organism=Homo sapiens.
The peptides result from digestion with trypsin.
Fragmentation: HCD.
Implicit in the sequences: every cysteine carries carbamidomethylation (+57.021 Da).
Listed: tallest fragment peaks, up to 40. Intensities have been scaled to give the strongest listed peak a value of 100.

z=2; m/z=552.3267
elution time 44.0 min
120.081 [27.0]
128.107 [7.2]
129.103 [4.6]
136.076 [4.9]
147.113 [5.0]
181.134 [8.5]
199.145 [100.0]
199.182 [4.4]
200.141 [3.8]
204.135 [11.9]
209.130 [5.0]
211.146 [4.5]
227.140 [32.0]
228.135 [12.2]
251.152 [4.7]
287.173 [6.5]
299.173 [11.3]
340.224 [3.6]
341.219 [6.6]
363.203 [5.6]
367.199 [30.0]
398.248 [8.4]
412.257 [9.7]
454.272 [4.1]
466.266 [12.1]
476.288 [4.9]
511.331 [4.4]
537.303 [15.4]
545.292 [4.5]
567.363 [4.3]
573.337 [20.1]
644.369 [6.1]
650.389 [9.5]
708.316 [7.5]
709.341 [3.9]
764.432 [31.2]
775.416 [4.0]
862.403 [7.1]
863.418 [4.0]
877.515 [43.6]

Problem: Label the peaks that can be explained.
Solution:
147.113 y1 +K
204.135 y2 +G
367.199 y3 +Y
466.266 y4 +V
537.303 y5 +A
650.389 y6 +L
764.432 y7 +N
877.515 y8 +I
227.140 b2 +(+42.01)-AI
340.224 b3 +I
454.272 b4 +N
129.103 y1-H2O
209.130 b2-H2O
199.145 a2
200.141 int. IN-CO
228.135 int. IN
299.173 int. NLA
341.219 int. IIN
412.257 int. INLA
136.076 immonium Y

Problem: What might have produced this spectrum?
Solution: (+42.01)-AIINLAVYGK
P(correct): 0.99

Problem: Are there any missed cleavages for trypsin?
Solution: None present.

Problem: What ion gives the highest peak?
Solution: That peak, m/z 199.145, is a2: the first 2 residues (AI), charge 1+, minus CO.

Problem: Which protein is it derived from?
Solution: Carboxypeptidase Q (CPQ, Q9Y646), residues 49 to 58.